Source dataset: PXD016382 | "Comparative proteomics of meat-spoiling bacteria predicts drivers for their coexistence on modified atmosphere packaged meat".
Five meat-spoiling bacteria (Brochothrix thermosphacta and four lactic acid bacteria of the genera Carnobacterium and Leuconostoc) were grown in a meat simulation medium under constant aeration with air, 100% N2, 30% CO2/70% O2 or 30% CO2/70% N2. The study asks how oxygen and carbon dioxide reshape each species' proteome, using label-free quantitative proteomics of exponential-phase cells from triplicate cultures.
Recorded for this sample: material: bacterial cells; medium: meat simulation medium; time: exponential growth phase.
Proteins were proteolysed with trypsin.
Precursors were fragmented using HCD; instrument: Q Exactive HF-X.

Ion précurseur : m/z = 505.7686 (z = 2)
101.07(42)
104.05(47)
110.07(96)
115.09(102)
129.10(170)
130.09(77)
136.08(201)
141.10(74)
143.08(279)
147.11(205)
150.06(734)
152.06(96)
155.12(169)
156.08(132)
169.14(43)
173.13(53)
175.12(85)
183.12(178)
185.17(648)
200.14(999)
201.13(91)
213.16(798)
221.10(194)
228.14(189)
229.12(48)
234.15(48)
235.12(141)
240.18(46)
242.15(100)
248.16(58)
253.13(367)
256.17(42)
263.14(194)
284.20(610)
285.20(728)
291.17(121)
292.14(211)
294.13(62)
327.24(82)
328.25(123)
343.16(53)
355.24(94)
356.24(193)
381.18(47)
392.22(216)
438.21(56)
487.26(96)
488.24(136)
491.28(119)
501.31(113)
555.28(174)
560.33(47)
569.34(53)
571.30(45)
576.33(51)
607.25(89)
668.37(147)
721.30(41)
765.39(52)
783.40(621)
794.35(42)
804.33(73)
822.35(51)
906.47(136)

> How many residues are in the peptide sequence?
Peptide length = 9 residues.

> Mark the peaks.
147.11 [y1] | 234.15 [y2] | 291.17 [y3] | 392.22 [y4] | 555.28 [y5] | 668.37 [y6] | 783.40 [y7] | 228.14 [b2] | 343.16 [b3] | 129.10 [y1-H2O] | 130.09 [y1-NH3] | 765.39 [y7-H2O] | 200.14 [a2] | 136.08 [Y immonium]

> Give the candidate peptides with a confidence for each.
NIDLYTGSK
Certainty: 0.99

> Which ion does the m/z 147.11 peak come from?
What appears at m/z 147.11 is y1, namely the last residue (K), charge 1+.

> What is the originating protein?
N-acetylglucosamine-6-phosphate deacetylase (nagA, A0AB35G2M3, Leuconostoc gelidum), residues 7 to 15 (shared; other genes: 2).